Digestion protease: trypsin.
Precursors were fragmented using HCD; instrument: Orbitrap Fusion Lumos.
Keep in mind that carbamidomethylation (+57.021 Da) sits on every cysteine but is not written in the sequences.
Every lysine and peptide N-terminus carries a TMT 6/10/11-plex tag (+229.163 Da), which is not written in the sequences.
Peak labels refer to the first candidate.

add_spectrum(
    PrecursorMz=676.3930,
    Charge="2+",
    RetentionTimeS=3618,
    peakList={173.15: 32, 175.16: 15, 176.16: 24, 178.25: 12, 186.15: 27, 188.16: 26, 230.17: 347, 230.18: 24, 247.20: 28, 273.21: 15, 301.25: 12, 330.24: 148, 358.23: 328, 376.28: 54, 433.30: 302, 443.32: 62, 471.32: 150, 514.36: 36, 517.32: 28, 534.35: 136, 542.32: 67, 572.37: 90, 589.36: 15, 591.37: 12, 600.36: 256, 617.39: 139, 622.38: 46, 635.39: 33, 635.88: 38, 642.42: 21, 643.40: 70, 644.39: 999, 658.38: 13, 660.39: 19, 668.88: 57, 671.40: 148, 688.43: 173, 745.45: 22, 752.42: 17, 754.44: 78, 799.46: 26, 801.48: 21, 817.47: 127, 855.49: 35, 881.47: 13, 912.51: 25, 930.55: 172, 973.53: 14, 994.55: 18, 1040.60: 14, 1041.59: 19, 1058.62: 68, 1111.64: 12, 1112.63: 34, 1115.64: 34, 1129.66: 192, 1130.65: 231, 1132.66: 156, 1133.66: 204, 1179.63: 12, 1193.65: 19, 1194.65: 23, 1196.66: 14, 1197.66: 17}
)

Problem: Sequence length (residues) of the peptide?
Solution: It contains 8 residues.

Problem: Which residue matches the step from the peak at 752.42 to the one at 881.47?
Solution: The peaks are 129.05 apart, matching glutamate (E) with residue mass 129.04.

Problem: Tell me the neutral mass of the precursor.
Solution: 1350.771 Da, calculated as (m/z − 1.00728) × 2.

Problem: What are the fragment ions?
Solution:
  644.39 p-CH4SO(2+)
  230.17 whole tag
  358.23 b_1
  433.30 y_2
  600.36 b_3
  688.43 y_5-CH4SO
  930.55 y_7-CH4SO
  471.32 b_2
  671.40 b_4
  330.24 a_1
  617.39 y_4-CH4SO
  534.35 y_3
  817.47 y_6-CH4SO
  572.37 a_3
  754.44 b_5-CH4SO
  643.40 a_4
  443.32 a_2
  376.28 y_1
  855.49 b_6-CH4SO
  517.32 y_3-NH3
  912.51 b_7-CH4SO
  994.55 y_7
  752.42 y_5
  881.47 y_6

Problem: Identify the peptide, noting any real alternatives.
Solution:
#1 QLEAM[+15.9949]TGK (99%)

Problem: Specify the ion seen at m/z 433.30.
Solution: The peak at m/z 433.30 belongs to y_2, i.e. the last 2 residues (GK), charge 1+.

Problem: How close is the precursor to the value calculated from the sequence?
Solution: The calculated m/z comes out at 676.3864, for an error of +9.7 ppm.